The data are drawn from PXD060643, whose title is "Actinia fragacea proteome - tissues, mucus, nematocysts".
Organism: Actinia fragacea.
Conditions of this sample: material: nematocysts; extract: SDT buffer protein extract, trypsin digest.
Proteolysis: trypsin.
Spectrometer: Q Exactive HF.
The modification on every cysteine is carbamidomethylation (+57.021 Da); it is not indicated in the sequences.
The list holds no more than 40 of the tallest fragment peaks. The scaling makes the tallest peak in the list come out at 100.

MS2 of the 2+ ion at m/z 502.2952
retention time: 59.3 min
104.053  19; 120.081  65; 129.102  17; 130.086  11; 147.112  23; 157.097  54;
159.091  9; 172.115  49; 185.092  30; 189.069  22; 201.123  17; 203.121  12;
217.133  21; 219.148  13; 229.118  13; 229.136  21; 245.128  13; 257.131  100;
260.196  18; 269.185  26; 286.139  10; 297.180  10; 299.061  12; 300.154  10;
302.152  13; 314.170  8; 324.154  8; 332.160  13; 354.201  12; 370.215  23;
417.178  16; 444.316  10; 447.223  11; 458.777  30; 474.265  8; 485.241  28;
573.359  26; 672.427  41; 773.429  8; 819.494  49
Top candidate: SPFVEALLK (confidence 99%)
Modified residues: none
Monoisotopic mass: 1002.5750 Da
Precursor error: +0.9 ppm
Share of listed intensity explained: 53%
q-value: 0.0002
Protein: Endoplasmin-like (LOC116304863, A0A6P8IX34)
Observed mass: 1002.576 Da
Residues whose order the peaks leave open: A6-L7
Peak annotations:
120.08  imm F
129.10  y1-H2O
130.09  y1-NH3
147.11  y1
157.10  a2
185.09  b2
201.12  internal VE-CO
217.13  internal PF-CO
229.12  internal VE
245.13  internal PF
260.20  y2
300.15  internal VEA
314.17  internal EAL
332.16  b3
444.32  y4
447.22  internal FVEA
458.78  y8++
573.36  y5
672.43  y6
819.49  y7